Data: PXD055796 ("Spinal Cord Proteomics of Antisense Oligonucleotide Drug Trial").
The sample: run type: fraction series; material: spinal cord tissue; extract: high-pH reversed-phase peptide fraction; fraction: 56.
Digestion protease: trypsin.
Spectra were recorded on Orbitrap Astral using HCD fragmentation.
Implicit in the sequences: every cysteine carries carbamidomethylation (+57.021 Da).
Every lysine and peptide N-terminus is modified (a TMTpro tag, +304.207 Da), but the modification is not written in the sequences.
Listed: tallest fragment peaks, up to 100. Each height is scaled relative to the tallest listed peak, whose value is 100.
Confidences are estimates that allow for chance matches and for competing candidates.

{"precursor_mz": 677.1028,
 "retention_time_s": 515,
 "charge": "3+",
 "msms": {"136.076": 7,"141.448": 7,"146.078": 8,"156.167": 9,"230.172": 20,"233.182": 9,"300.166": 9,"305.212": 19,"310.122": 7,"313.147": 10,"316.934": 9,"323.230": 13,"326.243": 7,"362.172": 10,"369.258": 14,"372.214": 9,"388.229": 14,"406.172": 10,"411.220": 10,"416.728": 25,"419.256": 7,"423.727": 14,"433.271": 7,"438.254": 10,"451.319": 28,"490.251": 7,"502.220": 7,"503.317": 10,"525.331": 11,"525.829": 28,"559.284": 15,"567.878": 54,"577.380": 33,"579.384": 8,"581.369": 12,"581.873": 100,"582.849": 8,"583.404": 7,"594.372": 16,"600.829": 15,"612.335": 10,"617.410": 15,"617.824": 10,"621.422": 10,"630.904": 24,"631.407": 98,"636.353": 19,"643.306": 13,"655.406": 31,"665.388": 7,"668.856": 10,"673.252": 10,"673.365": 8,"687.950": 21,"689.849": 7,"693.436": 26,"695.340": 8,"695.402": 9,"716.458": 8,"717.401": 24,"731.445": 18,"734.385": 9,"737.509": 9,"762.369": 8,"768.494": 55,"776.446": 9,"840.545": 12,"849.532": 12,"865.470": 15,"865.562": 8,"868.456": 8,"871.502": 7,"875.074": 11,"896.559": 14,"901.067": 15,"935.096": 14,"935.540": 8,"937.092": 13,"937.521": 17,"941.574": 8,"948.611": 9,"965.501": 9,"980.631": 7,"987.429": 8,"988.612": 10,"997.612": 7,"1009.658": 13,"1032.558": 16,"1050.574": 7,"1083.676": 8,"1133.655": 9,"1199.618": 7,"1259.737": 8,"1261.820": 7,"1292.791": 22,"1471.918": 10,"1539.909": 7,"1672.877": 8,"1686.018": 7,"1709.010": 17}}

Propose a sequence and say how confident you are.
#1 KPNTLVLGFK	high

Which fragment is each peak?
305.21 -> whole tag, 313.15 -> PNT internal, 326.24 -> LVL internal, 369.26 -> b1++, 451.32 -> y1, 525.33 -> b4++, 581.37 -> y2-NH3, 581.87 -> b5++, 631.41 -> b6++, 655.41 -> y3, 687.95 -> b7++, 716.46 -> b8++, 737.51 -> b1, 768.49 -> y4, 948.61 -> b3, 980.63 -> y6, 1261.82 -> b6, 1292.79 -> y9

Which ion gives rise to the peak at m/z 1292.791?
Identity of m/z 1292.791: y9 - the last 9 residues (PNTLVLGFK), charge 1+.